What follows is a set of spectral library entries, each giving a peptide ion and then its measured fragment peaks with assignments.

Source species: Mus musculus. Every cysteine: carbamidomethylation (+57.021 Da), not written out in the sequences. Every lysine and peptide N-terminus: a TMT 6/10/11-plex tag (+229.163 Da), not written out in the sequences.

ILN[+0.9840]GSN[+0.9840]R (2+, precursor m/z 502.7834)
-----
(110.072,3)
(112.087,2) (immonium R-NH3)
(116.071,1)
(143.118,2)
(149.045,19)
(155.082,1)
(158.093,3) (y1-NH3)
(167.056,44)
(175.120,14) (y1)
(201.099,1)
(221.085,4)
(225.044,1)
(230.171,15) (tag ion)
(239.096,12)
(244.141,1)
(248.182,1)
(255.109,1)
(272.136,2) (y2-H2O)
(273.120,2) (y2-NH3)
(281.052,11)
(283.031,3)
(290.147,2) (y2)
(299.062,100)
(315.260,4) (a1)
(326.966,2)
(331.219,1)
(341.018,1)
(342.998,2)
(343.255,6) (b1)
(344.977,38)
(359.029,15)
(376.277,4)
(399.007,1)
(415.038,9)
(434.201,14) (y4)
(456.339,3) (b2)
(491.304,4)
(545.315,2)
(549.228,1) (y5)
(571.367,7) (b3)
(628.389,2) (b4)
(662.312,2) (y6)
(677.384,4)
(687.426,2) (a5)
(715.421,1) (b5)
(733.432,1)
(775.397,1)
(830.454,2) (b6)
(832.419,1)
(846.433,1)
(847.433,2)
(849.444,4)
(850.443,4)
-----
ID confidence: secure, 99%

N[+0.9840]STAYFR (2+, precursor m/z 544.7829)
-----
(110.072,45)
(112.087,11) (immonium R-NH3)
(115.087,8)
(116.071,11)
(120.081,65) (immonium F)
(136.076,72) (immonium Y)
(158.093,28) (y1-NH3)
(171.077,8)
(173.150,9)
(175.120,77) (y1)
(186.153,11)
(190.098,18)
(201.124,8)
(230.171,69) (tag ion)
(248.181,77)
(273.213,8)
(276.659,6)
(282.109,7)
(283.145,11) (YF-CO internal)
(300.120,13)
(305.162,28) (y2-NH3)
(311.140,6) (YF internal)
(312.196,5)
(322.188,10) (y2)
(344.214,9)
(345.198,23) (b1)
(359.214,10)
(367.230,6)
(376.277,30)
(378.217,12)
(387.256,7)
(404.235,6) (a2)
(415.251,16)
(432.231,11) (b2)
(468.226,10) (y3-NH3)
(485.252,6) (y3)
(488.256,12)
(489.253,6)
(505.283,16) (a3)
(508.253,6)
(515.268,13) (b3-H2O)
(516.300,16)
(533.278,43) (b3)
(539.341,6)
(556.290,9) (y4)
(560.289,10)
(576.321,23) (a4)
(586.305,9) (b4-H2O)
(604.316,100) (b4)
(616.316,11)
(657.337,6) (y5)
(693.332,8)
(700.344,6)
(739.387,22) (a5)
(739.863,7)
(744.370,58) (y6)
(767.380,42) (b5)
(795.402,6)
(859.398,10)
(878.411,9)
(916.421,11)
(923.462,5)
(933.445,42)
(934.443,78)
-----
ID confidence: secure, 99%

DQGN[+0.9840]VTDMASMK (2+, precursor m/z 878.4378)
-----
(110.072,22)
(120.081,6)
(136.076,8)
(138.056,9)
(144.066,4)
(162.103,5)
(167.082,4)
(173.150,7)
(175.120,11)
(175.157,6)
(185.093,5)
(186.077,4)
(186.154,7)
(188.160,11)
(204.087,4)
(209.141,5)
(216.099,4)
(217.083,4) (TD internal)
(221.104,3)
(226.120,7)
(229.167,4)
(230.171,100) (tag ion)
(247.198,4)
(248.182,15)
(249.099,4)
(267.109,5)
(273.213,16)
(295.141,4)
(345.198,56) (b1)
(355.162,4)
(362.225,7)
(376.277,41) (y1)
(391.195,14)
(445.263,13) (a2)
(473.257,17) (b2)
(507.318,18) (y2)
(530.279,11) (b3)
(547.307,4)
(573.322,8)
(594.351,26) (y3)
(628.280,3) (b4-NH3)
(644.303,5)
(645.307,95) (b4)
(665.388,16) (y4)
(716.382,5) (a5)
(744.376,17) (b5)
(796.429,25) (y5)
(827.415,3) (b6-H2O)
(845.375,9)
(845.426,7) (b6)
(911.457,10) (y6)
(916.425,4)
(942.439,8) (b7-H2O)
(943.430,5) (b7-NH3)
(960.450,79) (b7)
(1012.505,11) (y7)
(1091.493,17) (b8)
(1111.574,8) (y8)
(1162.530,11) (b9)
(1231.551,6) (b10-H2O)
(1249.562,6) (b10)
(1283.622,4) (y10)
(1598.749,4)
(1599.747,7)
-----
ID confidence: secure, 99%

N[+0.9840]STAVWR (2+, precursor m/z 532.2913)
-----
(110.072,76)
(112.087,10) (immonium R-NH3)
(116.071,9)
(118.087,6)
(120.081,11)
(132.081,9)
(136.076,27)
(155.082,8)
(158.093,18) (y1-NH3)
(159.077,14)
(159.092,90) (immonium W)
(159.113,21)
(170.060,9)
(173.150,12)
(175.119,65) (y1)
(183.113,10)
(183.150,9)
(186.153,8)
(187.072,8)
(187.087,17)
(187.108,12)
(210.088,8)
(228.098,7)
(229.119,8)
(230.129,10)
(230.171,73) (tag ion)
(248.181,17)
(258.124,16)
(260.125,8) (STA internal)
(267.109,9)
(273.213,11)
(284.669,10)
(299.151,14)
(327.146,28)
(344.172,30) (y2-NH3)
(345.198,19) (b1)
(361.199,9) (y2)
(367.229,12)
(374.251,9)
(376.276,40)
(377.158,8)
(430.251,8)
(432.230,14) (b2)
(433.289,7)
(461.283,29)
(463.309,8)
(505.284,8) (a3)
(505.319,19)
(515.267,7) (b3-H2O)
(524.210,11)
(527.303,7)
(560.288,9)
(576.320,26) (a4)
(586.304,10) (b4-H2O)
(604.315,100) (b4)
(619.406,9)
(675.393,13) (a5)
(703.383,42) (b5)
(711.329,7)
(719.385,49) (y6)
(834.412,9)
(891.439,7)
(908.459,42)
(909.458,58)
-----
ID confidence: secure, 99%

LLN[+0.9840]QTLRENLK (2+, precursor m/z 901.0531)
-----
(110.072,5)
(155.126,4)
(156.124,3)
(157.133,3)
(158.136,3)
(159.134,3)
(173.150,4)
(175.157,4)
(176.160,4)
(186.088,3)
(186.154,5)
(188.160,8)
(229.167,3)
(230.171,100) (tag ion)
(301.245,4)
(313.244,3)
(315.260,16) (a1)
(329.240,3)
(343.255,23) (b1)
(376.277,20) (y1)
(386.261,4)
(456.340,9) (b2)
(489.361,6) (y2)
(499.345,3)
(571.367,28) (b3)
(603.404,8) (y3)
(607.362,3) (y8-NH3++)
(615.874,11) (y8++)
(699.425,9) (b4)
(714.438,3) (y4-H2O)
(722.927,3)
(732.448,7) (y4)
(782.463,3) (b5-H2O)
(800.474,9) (b5)
(871.528,5) (y5-NH3)
(873.482,3)
(892.544,6) (prec-NH3++)
(913.558,4) (b6)
(984.608,3) (y6-NH3)
(1027.638,4)
(1052.634,4) (b7-NH3)
(1056.595,2)
(1058.600,3)
(1072.616,3)
(1073.614,5)
(1074.615,6)
(1170.707,3)
(1181.674,3) (b8-NH3)
(1213.717,6) (y8-NH3)
(1230.740,13) (y8)
(1244.659,2)
(1295.718,3) (b9-NH3)
(1345.769,4) (y9)
(1397.833,3)
(1443.840,7)
(1458.851,5) (y10)
(1571.932,3)
(1600.946,2)
(1602.957,3)
(1611.926,3)
(1625.950,5)
(1626.951,10)
(1642.974,9)
(1643.974,26)
-----
ID confidence: secure, 99%